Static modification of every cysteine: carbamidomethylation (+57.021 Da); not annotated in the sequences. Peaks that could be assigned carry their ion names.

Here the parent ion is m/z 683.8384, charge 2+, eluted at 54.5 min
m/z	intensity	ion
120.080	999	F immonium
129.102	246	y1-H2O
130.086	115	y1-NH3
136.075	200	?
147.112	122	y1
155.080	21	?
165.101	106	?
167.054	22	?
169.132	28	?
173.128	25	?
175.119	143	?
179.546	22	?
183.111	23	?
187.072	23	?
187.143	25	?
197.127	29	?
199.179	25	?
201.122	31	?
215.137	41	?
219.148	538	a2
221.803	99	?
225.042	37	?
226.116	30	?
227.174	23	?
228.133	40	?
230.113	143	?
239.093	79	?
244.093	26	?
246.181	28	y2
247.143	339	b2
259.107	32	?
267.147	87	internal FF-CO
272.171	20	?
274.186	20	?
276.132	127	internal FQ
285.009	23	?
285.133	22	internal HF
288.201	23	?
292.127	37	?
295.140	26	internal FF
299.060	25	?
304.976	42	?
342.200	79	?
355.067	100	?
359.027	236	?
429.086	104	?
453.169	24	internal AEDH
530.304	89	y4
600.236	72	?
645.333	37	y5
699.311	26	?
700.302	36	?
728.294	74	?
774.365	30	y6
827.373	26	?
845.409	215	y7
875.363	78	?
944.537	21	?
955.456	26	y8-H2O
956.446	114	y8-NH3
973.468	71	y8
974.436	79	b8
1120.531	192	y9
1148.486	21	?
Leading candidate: VFFQAEDHFVK
Reliability: 0.99
Modified residues: none
Theoretical neutral mass: 1365.6717 Da
Precursor mass error: -6.9 ppm
Cleavages seen: 9 of 10

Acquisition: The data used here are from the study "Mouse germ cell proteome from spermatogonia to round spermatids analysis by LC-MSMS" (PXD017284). Sample origin: Mus musculus. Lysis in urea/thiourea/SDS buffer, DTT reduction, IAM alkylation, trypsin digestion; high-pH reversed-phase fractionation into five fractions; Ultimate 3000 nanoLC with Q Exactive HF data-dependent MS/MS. Recorded for this sample: material: male germ cells; fraction: fraction 2. For digestion, trypsin was used. Acquired on Q Exactive HF with HCD.